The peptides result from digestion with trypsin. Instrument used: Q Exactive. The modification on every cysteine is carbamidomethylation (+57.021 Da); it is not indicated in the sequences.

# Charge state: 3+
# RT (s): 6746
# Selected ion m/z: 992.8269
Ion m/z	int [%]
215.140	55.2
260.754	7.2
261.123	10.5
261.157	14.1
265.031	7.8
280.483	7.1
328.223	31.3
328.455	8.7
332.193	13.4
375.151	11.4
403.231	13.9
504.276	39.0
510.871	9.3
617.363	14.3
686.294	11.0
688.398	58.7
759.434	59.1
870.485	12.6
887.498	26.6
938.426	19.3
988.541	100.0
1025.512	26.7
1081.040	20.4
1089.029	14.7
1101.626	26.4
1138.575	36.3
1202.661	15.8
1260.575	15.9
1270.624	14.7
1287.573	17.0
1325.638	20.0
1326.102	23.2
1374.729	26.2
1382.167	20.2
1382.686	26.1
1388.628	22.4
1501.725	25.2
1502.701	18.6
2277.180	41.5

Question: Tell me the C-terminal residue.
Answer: It is lysine (K).

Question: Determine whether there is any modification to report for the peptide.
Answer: No modification to report.

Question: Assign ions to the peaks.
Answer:
b2 215.14
y2 261.16
b3 328.22
y3 332.19
TGDT internal 375.15
y4 403.23
y5 504.28
y6 617.36
b12-NH3^2 686.29
y7 688.40
y8 759.43
y9-NH3 870.49
y9 887.50
b17^2 938.43
y10 988.54
y11 1101.63
y12 1202.66
b11 1287.57
y14 1374.73
b12 1388.63
b13 1501.73

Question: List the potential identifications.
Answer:
  TLLMDEQDHGFTLTGDTLTQAAITAANK	0.99

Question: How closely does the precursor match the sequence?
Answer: A theoretical m/z of 992.8255 puts the error at +1.4 ppm.

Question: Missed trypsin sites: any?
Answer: The peptide contains none.

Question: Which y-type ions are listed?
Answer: y2, y3, y4, y5, y6, y7, y8, y9, y10, y11, y12 and y14.